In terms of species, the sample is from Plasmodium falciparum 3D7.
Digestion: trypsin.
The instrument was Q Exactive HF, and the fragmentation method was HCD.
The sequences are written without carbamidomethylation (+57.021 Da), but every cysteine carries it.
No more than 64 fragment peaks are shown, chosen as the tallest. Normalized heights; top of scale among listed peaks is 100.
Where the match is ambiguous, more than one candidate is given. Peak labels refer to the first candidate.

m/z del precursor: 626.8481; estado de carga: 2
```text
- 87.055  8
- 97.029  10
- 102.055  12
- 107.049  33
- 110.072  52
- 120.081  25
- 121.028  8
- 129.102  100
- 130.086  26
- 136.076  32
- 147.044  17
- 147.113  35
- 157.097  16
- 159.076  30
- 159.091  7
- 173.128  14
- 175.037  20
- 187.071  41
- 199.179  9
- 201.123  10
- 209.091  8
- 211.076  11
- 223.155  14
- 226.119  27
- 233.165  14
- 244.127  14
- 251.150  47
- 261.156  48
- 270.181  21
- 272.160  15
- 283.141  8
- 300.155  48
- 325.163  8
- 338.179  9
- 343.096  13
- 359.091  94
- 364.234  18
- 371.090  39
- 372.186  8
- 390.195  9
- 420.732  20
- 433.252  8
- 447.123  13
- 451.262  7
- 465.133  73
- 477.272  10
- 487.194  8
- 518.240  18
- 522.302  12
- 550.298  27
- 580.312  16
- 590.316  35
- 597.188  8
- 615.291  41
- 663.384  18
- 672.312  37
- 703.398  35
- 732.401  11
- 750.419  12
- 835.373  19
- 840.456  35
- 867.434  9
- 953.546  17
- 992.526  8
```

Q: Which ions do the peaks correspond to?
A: y1 +K = 147.11, y2 +N = 261.16, y3 +E = 390.20, y5 +SL = 590.32, y6 +L = 703.40, y7 +H = 840.46, y7(2+) = 420.73, y8 +L = 953.55, y8(2+) = 477.27, b2 +DA = 187.07, b3 +I = 300.16, b5 +LH = 550.30, b6 +L = 663.38, b7 +S = 750.42, b9 +LE = 992.53, y1-18 = 129.10, y1-17 = 130.09, y2-17 = 244.13, y3-18 = 372.19, b7-18 = 732.40, a2 = 159.08, a3 = 272.16, a5 = 522.30, internal-HLS = 338.18, internal-ILH = 364.23, internal-LHLS = 451.26, immonium N = 87.06, immonium E = 102.06, immonium H = 110.07

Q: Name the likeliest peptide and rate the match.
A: DAILHLSLENK, probability 99%

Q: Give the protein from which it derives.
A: Phosphoethanolamine N-methyltransferase (PMT, Q8IDQ9), residues 128 to 138.

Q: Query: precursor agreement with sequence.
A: A theoretical m/z of 626.8484 puts the error at -0.5 ppm.